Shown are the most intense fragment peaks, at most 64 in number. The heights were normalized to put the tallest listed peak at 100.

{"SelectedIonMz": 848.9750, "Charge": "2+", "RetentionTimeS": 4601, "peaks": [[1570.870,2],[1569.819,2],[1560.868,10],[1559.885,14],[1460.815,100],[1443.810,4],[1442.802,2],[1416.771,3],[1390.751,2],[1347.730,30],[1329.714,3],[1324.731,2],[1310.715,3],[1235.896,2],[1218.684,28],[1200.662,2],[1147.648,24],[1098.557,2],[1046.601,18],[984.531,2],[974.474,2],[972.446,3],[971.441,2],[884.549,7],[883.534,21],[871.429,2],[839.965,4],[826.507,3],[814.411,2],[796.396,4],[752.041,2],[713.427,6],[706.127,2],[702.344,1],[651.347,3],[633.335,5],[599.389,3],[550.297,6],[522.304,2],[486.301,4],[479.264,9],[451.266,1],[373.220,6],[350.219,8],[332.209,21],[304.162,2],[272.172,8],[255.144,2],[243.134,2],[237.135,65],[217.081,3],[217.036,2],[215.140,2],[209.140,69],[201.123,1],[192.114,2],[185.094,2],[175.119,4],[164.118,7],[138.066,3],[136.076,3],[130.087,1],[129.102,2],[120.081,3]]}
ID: HVLEATYGINIITPR
Posterior probability: 0.99
Also possible: n/a
Chemical formula: C77H125N21O22 | Error: +2.7 ppm | Explained intensity: 87% | Bonds covered: 14 of 14 | From protein: Large subunit GTPase 1 homolog (LSG1, Q9H089) | Location: 481-495 | Measured neutral mass: 1695.935 Da
Explained peaks: 136.076 is imm. Y | 175.119 is y1 | 209.140 is a2 | 215.140 is internal IT | 237.135 is b2 | 243.134 is internal LE | 255.144 is y2-NH3 | 272.172 is y2 | 332.209 is b3-H2O | 350.219 is b3 | 373.220 is y3 | 451.266 is a4 | 479.264 is b4 | 486.301 is y4 | 522.304 is a5 | 550.297 is b5 | 599.389 is y5 | 633.335 is b6-H2O | 651.347 is b6 | 713.427 is y6 | 796.396 is b7-H2O | 814.411 is b7 | 826.507 is y7 | 839.965 is precursor-H2O^2+ | 871.429 is b8 | 883.534 is y8 | 1046.601 is y9 | 1098.557 is b10 | 1147.648 is y10 | 1200.662 is y11-H2O | 1218.684 is y11 | 1324.731 is b12 | 1329.714 is y12-H2O | 1347.730 is y12 | 1442.802 is y13-H2O | 1443.810 is y13-H2O isotope | 1460.815 is y13 | 1559.885 is y14

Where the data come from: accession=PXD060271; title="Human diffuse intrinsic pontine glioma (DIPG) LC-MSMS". Sample: Homo sapiens. Protein cleavage by trypsin. The mass spectrometer used was Q Exactive HF, with HCD as the fragmentation method.